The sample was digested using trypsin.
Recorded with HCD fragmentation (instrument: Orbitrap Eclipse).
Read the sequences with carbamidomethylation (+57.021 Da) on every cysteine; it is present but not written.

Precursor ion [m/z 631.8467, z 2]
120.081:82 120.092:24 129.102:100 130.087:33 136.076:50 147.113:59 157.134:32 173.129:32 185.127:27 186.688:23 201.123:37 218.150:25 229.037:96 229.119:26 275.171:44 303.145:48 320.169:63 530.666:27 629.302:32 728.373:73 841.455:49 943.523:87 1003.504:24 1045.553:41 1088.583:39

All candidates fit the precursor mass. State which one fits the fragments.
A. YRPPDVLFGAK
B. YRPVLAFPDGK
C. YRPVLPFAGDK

YRPPDVLFGAK (A).

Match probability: 99%
Explained peaks:
  120.081 Imm-F
  129.102 y1-H2O
  130.087 y1-NH3
  136.076 Imm-Y
  147.113 y1
  201.123 y2-NH3
  218.150 y2
  275.171 y3
  303.145 b2-NH3
  320.169 b2
  629.302 b5
  728.373 b6
  841.455 b7
  943.523 y9
  1045.553 b9